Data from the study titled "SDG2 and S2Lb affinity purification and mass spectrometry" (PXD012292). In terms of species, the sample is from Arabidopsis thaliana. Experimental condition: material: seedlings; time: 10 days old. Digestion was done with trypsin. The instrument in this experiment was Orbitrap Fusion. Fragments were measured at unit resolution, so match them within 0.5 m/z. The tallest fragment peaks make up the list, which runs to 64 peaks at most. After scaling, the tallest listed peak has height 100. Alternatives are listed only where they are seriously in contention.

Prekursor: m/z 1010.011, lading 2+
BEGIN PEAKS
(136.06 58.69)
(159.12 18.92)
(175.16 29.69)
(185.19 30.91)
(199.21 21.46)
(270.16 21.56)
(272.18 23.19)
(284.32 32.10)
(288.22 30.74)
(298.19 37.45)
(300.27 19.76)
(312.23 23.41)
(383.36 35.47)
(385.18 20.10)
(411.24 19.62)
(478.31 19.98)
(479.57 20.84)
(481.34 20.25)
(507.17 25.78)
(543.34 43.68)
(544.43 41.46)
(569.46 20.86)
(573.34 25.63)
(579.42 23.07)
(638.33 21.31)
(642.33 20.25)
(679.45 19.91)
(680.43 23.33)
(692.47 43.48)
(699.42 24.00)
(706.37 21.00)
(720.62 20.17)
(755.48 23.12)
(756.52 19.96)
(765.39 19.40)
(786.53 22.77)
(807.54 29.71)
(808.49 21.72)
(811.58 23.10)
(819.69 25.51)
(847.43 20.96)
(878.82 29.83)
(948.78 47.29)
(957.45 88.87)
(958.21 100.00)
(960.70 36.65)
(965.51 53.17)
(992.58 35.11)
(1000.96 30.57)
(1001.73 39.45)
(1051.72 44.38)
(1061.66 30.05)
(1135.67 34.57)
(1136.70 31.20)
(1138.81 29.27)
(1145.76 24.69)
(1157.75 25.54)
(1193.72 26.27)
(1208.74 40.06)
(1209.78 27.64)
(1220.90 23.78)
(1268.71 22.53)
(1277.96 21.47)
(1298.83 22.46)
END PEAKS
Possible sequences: {"SPLIADDVFEIIM[+15.9949]QNAAR": "90%"}
Modifications: oxidation on M13 | Elemental formula: C88H143N23O29S | Matched intensity: 23% | Residues the ladder does not order: S1-P2, A5-V8, E10-I11, M13-A17
Ion assignments: 175.16 = y1, 706.37 = y6, 819.69 = y7, 1061.66 = y9, 1208.74 = y10, 185.19 = b2, 298.19 = b3, 411.24 = b4, 811.58 = b8, 300.27 = y3-NH3, 579.42 = b6-H2O, 270.16 = a3, 383.36 = a4, 569.46 = a6, 1000.96 = precursor-H2O 2+, 1209.78 = y10 13C